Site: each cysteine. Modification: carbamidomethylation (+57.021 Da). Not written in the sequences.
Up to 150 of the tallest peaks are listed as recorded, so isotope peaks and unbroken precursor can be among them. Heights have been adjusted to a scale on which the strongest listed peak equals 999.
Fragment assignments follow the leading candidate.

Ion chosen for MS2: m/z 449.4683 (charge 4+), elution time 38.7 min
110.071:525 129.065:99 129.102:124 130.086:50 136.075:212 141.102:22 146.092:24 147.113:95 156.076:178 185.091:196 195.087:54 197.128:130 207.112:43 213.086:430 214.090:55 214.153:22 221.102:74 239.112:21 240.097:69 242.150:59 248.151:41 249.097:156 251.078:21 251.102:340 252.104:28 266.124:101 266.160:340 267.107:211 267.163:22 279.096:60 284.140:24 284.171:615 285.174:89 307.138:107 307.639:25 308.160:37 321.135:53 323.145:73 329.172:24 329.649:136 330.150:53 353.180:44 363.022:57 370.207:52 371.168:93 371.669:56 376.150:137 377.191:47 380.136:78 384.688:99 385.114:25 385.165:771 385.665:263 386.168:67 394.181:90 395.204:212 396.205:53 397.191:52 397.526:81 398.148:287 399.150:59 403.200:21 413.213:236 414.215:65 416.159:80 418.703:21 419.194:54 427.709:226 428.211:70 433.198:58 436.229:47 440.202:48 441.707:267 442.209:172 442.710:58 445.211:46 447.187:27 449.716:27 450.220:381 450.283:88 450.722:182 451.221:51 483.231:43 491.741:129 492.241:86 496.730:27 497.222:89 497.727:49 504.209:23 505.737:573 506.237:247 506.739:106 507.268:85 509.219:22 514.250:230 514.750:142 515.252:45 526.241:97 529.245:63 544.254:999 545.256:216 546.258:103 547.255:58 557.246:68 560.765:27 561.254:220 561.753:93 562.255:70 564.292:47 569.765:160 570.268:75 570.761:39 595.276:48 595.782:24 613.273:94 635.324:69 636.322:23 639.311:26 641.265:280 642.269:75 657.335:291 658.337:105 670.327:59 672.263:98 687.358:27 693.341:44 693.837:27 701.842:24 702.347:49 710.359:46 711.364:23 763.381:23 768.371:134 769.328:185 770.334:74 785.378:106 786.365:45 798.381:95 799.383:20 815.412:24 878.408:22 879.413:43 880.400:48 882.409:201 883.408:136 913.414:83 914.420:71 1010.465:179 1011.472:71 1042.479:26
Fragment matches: 110.071 = imm(H), 129.065 = int(AG), 129.102 = y_1-H2O, 130.086 = y_1-NH3, 136.075 = imm(Y), 147.113 = y_1, 185.091 = a_2, 195.087 = int(GH), 207.112 = y_3^2, 213.086 = b_2, 214.090 = b_2 M+1, 214.153 = int(QL-CO), 239.112 = int(EH-CO), 242.150 = int(QL), 249.097 = int(EH-H2O), 251.102 = int(DY-CO), 252.104 = int(DY-CO) M+1, 266.124 = int(HQ), 266.160 = y_2-H2O, 267.107 = int(EH), 267.163 = y_2-H2O M+1, 279.096 = int(DY), 284.171 = y_2, 285.174 = y_2 M+1, 321.135 = b_6^2, 323.145 = int(GHQ), 329.172 = y_5^2, 370.207 = int(QLQ), 376.150 = b_3, 380.136 = int(MEH-H2O), 384.688 = y_6-NH3^2, 385.165 = b_7^2, 385.665 = b_7^2 M+1, 386.168 = b_7^2 M+2, 394.181 = int(AGHQ), 395.204 = y_3-H2O, 396.205 = y_3-H2O M+1, 398.148 = int(MEH), 399.150 = int(MEH) M+1, 413.213 = y_3, 414.215 = y_3 M+1, 419.194 = a_4, 433.198 = b_8-NH3^2, 436.229 = int(GHQL), 441.707 = b_8^2, 442.209 = b_8^2 M+1, 442.710 = b_8^2 M+2, 445.211 = parent-NH3^4, 447.187 = b_4, 496.730 = b_9-H2O^2, 497.222 = b_9-NH3^2, 497.727 = b_9-NH3^2 M+1, 504.209 = b_5, 505.737 = b_9^2, 506.237 = b_9^2 M+1, 506.739 = b_9^2 M+2, 507.268 = int(HQLQ), 526.241 = y_4-H2O, 544.254 = y_4, 545.256 = y_4 M+1, 546.258 = y_4 M+2, 560.765 = b_10-H2O^2, 561.254 = b_10-NH3^2, 561.753 = b_10-NH3^2 M+1, 562.255 = b_10-NH3^2 M+2, 569.765 = b_10^2, 570.268 = b_10^2 M+1, 613.273 = a_6, 641.265 = b_6, 642.269 = b_6 M+1, 657.335 = y_5, 658.337 = y_5 M+1, 701.842 = y_12-NH3^2, 710.359 = y_12^2, 768.371 = y_6-NH3, 769.328 = b_7, 770.334 = b_7 M+1, 882.409 = b_8, 883.408 = b_8 M+1, 1010.465 = b_9, 1011.472 = b_9 M+1
Rank 1: PDYAGHQLQQIMEHK (0.99)
Modifications: none | Calculated monoisotopic mass: 1793.8519 Da | Precursor mass error: -4.3 ppm | Explained intensity: 73% | Bond coverage: 13 of 14 | Protein: Snurportin-1 (SNUPN, O95149) | Taxon: Homo sapiens

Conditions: Sample origin: Homo sapiens. Cleaved with trypsin. Peptide fragmentation: HCD.